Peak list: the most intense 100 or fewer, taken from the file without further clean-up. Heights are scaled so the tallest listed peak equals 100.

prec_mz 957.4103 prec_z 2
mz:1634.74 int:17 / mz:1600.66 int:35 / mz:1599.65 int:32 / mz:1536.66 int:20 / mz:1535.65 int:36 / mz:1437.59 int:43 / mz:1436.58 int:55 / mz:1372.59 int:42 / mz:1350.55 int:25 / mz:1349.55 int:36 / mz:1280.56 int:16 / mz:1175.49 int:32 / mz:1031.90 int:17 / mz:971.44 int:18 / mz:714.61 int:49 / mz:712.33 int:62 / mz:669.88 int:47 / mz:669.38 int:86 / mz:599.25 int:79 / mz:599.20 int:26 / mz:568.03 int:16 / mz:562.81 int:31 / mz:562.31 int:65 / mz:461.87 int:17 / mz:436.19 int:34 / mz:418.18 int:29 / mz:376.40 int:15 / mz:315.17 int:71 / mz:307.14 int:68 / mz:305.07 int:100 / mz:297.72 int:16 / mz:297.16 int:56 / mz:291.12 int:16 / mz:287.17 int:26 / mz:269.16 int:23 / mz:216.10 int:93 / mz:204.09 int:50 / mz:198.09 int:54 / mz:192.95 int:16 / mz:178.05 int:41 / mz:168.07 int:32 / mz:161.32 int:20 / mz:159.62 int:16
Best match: NTVYSSSGM(ox)C(cam)VLYEC(cam)K
Probability: 0.99
Calculated monoisotopic mass: 1912.8005 Da | Matched intensity: 56% | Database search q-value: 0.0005 | Protein match: Protein kinase C-binding protein NELL2 (Nell2, Q61220) | Protein's organism: Mus musculus | Measured neutral mass: 1912.806 Da | Residues whose order the peaks leave open: N1-T2, G8-M9, C10-V11, C15-K16
Annotation: y2 = 307.14, y3 = 436.19, y4 = 599.25, y5 = 712.33, y7 = 971.44, y9 = 1175.49, y11 = 1349.55, y12 = 1436.58, y13 = 1599.65, b2 = 216.10, b3 = 315.17, y3-18 = 418.18, y12-64 = 1372.59, y13-64 = 1535.65, b2-18 = 198.09, b3-18 = 297.16, a3 = 287.17, y11 iso1 = 1350.55, y12 iso1 = 1437.59, y13-64 iso1 = 1536.66, y13 iso1 = 1600.66

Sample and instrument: This sample is of Mus musculus origin. Recorded for this sample: material: cerebrospinal fluid. Proteins were subjected to digestion with trypsin. Recorded with HCD fragmentation (instrument: Q Exactive HF).